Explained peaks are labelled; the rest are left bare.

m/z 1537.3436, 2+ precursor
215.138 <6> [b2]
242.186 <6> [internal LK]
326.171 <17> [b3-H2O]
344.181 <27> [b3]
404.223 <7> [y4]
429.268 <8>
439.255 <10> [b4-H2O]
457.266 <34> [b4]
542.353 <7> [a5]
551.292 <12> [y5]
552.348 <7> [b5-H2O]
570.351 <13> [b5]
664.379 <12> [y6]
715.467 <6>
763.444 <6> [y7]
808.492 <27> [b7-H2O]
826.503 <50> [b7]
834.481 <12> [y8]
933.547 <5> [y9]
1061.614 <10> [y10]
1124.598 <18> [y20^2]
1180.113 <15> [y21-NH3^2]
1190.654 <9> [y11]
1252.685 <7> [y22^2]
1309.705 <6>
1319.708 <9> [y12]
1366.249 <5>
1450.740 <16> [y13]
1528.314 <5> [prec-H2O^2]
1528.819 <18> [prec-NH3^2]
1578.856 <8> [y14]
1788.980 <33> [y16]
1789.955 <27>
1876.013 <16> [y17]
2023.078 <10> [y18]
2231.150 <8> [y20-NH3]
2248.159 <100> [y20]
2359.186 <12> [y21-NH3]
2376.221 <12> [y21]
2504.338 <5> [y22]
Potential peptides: {"LTELLKQPQFSPLKMEEQVAVIFAGTR": 0.99}
Modified residues: none
Molecular formula: C140H229N35O40S
Calculated monoisotopic mass: 3072.6682 Da
Explained intensity: 92%
Bond coverage: 20 of 26
Observed mass: 3072.673 Da
Residues whose order the peaks leave open: L1-T2, P8-Q9, P12-L13, A24-R27

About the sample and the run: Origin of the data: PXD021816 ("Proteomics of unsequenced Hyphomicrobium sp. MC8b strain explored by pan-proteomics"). The sample originates from Hyphomicrobium sp. MC8b. Conditions of this sample: strain: MC8b; material: cells; medium: mineral minimal medium; time: exponential phase; genome: PRJEB40967. Proteolysis: trypsin. Tandem mass spectra were obtained on Q Exactive HF.